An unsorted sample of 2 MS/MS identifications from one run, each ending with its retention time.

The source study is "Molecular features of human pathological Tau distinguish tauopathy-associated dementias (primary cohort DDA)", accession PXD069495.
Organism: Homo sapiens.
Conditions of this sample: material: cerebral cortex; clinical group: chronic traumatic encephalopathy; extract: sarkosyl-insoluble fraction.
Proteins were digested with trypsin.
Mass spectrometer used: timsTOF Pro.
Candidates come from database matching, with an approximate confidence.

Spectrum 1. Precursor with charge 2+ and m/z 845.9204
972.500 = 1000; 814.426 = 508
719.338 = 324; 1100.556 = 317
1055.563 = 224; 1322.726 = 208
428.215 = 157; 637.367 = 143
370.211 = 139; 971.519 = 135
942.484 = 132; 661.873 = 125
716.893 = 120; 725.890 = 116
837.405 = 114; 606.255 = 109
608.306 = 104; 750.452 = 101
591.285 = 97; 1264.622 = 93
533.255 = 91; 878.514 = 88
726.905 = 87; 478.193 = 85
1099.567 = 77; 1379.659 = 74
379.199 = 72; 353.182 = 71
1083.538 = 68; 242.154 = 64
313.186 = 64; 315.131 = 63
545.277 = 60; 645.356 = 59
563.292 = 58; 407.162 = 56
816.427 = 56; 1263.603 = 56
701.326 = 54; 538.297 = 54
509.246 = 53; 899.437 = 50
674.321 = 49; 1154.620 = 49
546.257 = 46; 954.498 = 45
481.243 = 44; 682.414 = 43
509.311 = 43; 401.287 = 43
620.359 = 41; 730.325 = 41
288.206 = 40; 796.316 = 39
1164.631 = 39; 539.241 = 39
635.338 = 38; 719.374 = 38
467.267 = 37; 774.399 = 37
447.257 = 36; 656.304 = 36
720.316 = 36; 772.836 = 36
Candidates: {"IGAADYQPTEQ(deam)DILR": "95%"}
Peak annotations:
- 242.154: b3
- 288.206: y2
- 313.186: b4
- 315.131: GAAD internal
- 401.287: y3
- 428.215: b5
- 478.193: ADYQ internal
- 591.285: b6
- 645.356: y5
- 701.326: b7-H2O
- 719.338: b7
- 774.399: y6
- 837.405: p-NH3²⁺
- 899.437: b9-H2O
- 954.498: y8-H2O
- 972.500: y8
- 1083.538: y9-NH3
- 1100.556: y9
- 1263.603: y10
Elution time: 59.4 minutes

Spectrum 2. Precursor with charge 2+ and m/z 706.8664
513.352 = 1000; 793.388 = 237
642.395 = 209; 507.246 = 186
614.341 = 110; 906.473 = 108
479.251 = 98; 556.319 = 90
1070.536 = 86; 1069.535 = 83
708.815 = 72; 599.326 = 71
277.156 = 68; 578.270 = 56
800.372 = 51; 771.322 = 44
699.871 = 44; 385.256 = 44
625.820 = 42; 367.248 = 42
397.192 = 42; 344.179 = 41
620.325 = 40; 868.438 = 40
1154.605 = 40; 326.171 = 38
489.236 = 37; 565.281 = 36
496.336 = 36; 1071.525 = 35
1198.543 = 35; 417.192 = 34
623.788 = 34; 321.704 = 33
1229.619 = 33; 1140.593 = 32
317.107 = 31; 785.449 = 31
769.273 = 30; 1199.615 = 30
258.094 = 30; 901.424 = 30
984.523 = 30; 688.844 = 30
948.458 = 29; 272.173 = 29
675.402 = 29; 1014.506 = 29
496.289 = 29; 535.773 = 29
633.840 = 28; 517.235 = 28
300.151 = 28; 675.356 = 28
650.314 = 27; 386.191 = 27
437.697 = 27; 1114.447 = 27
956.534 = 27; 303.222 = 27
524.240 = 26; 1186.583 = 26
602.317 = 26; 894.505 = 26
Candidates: {"ITEYLC(triox)EPLRK": "90%"}
Peak annotations:
- 277.156: YL internal
- 321.704: y5²⁺
- 326.171: b3-H2O
- 344.179: b3
- 367.248: PLR internal
- 397.192: y6²⁺
- 479.251: a4
- 489.236: b4-H2O
- 496.289: EPLR internal
- 507.246: b4
- 513.352: y4
- 602.317: b5-H2O
- 620.325: b5
- 642.395: y5
- 650.314: y10²⁺
- 771.322: b6
- 793.388: y6
- 906.473: y7
- 1069.535: y8
- 1070.536: y8 iso1
Elution time: 47.8 minutes